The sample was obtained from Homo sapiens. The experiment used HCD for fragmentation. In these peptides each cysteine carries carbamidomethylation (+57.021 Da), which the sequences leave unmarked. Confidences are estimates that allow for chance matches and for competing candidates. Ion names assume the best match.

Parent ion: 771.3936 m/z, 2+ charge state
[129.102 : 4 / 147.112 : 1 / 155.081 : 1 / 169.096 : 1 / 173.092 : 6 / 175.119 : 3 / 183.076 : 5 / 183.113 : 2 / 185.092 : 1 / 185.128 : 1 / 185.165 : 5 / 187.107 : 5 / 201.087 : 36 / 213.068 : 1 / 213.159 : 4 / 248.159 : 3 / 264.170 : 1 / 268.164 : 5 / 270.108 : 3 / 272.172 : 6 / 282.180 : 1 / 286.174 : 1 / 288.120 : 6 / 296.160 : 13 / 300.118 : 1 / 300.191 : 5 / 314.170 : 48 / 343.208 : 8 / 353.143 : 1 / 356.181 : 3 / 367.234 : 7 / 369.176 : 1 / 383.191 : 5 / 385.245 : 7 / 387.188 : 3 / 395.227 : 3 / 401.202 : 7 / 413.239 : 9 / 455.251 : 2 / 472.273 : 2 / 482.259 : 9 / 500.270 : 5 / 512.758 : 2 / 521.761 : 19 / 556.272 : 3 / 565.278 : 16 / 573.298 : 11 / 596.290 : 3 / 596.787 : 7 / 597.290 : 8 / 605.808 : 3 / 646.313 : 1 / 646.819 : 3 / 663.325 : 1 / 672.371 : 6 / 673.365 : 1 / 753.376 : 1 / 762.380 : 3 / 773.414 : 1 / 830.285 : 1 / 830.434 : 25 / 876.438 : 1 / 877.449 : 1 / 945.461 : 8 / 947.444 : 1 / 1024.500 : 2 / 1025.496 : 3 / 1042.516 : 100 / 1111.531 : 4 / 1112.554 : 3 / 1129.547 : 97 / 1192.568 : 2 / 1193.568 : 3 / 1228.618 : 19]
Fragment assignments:
| m/z | ion |
|---|---|
| 169.096 | int(AP) |
| 173.092 | a2+ |
| 175.119 | y1+ |
| 183.076 | b2-H2O+ |
| 185.092 | int(SP) |
| 185.128 | int(AL) |
| 185.165 | int(LV-CO) |
| 187.107 | int(VS) |
| 201.087 | b2+ |
| 213.159 | int(LV) |
| 270.108 | int(PDG) |
| 272.172 | y2+ |
| 282.180 | int(LVS-H2O) |
| 286.174 | a3+ |
| 296.160 | b3-H2O+ |
| 300.118 | int(SPD) |
| 300.191 | int(LVS) |
| 314.170 | b3+ |
| 343.208 | y3+ |
| 385.245 | a4+ |
| 395.227 | b4-H2O+ |
| 401.202 | int(VTEA) |
| 413.239 | b4+ |
| 472.273 | a5+ |
| 482.259 | b5-H2O+ |
| 500.270 | b5+ |
| 512.758 | y10-H2O++ |
| 521.761 | y10++ |
| 556.272 | y5-NH3+ |
| 565.278 | y11++ |
| 573.298 | y5+ |
| 605.808 | y12-H2O++ |
| 672.371 | y6+ |
| 773.414 | y7+ |
| 830.434 | y8+ |
| 945.461 | y9+ |
| 1024.500 | y10-H2O+ |
| 1025.496 | y10-NH3+ |
| 1042.516 | y10+ |
| 1111.531 | y11-H2O+ |
| 1129.547 | y11+ |
| 1228.618 | y12+ |
Rank 1: EALVSPDGTVTEAPR
Posterior probability: 99%
Modifications: none
Precursor error: -0.4 ppm
Intensity explained: 86%